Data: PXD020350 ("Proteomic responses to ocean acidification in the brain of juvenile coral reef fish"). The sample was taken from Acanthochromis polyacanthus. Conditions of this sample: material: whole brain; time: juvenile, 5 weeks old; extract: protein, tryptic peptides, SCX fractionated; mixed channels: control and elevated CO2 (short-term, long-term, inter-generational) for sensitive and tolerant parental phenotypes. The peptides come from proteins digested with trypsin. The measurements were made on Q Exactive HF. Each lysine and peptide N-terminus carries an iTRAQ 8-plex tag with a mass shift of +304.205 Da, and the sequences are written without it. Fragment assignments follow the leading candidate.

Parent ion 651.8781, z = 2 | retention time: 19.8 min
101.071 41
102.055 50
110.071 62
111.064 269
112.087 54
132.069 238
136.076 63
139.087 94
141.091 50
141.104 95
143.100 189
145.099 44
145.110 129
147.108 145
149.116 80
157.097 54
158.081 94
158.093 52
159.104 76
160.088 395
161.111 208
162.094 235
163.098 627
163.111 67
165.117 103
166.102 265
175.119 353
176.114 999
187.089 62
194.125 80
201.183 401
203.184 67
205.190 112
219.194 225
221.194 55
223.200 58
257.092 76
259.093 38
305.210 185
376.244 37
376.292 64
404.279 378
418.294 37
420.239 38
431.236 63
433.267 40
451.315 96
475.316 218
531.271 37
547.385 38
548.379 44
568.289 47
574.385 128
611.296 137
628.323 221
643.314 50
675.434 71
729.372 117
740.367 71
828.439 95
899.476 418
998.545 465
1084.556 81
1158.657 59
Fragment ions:
imm(R-NH3) 112.087
y1-NH3 158.093
y1 175.119
tag ion 305.210
b1 404.279
b2 475.316
y5 531.271
b3 574.385
y6-NH3 611.296
y6 628.323
b4 675.434
y7 729.372
y8 828.439
y9 899.476
Top candidate: VAVTPPGMAR (confident, 99%)
Explained intensity: 26%